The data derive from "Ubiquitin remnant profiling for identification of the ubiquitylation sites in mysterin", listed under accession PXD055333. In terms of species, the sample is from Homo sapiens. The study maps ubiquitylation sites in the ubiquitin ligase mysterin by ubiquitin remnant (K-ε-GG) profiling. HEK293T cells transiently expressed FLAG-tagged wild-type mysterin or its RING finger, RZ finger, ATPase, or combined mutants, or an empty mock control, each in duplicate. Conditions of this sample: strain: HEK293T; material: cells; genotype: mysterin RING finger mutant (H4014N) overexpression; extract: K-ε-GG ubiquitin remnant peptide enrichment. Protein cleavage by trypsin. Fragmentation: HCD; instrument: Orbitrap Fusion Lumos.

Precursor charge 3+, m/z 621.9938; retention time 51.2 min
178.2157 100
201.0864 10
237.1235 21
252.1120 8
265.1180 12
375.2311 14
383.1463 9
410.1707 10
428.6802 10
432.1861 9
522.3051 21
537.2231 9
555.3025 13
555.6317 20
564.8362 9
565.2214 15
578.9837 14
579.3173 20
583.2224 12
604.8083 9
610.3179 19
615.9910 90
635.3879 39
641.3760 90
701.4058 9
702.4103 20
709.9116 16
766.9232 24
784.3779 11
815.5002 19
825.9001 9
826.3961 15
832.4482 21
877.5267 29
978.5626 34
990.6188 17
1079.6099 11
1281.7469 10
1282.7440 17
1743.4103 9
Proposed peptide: EAMNHPGHLK[GG]LFVTR [very strong]
Modified residues: a diglycine remnant of ubiquitin on K10; Formula: C82H130N26O22S; Calculated mass: 1862.9574 Da; Mass error: +1.2 ppm; Intensity explained: 58%; Bond coverage: 10 of 14; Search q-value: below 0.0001; From protein: Dihydrofolate reductase (DHFR, P00374); Protein positions: 124-138; Protein's organism: Homo sapiens; Precursor neutral mass: 1862.960 Da
Interpreted peaks: y3 at 375.2311, y4 at 522.3051, y5 at 635.3879, y6 at 877.5267, y7 at 990.6188, y10 at 1281.7469, y10++ at 641.3760, y11++ at 709.9116, y12++ at 766.9232, y13++ at 832.4482, y13+++ at 555.3025, y14+++ at 578.9837, b2 at 201.0864, b5 at 583.2224, b5-H2O at 565.2214, b8-H2O++ at 428.6802, prec-H2O+++ at 615.9910, int. NH at 252.1120, y13+++ isotope at 555.6317, y14+++ isotope at 579.3173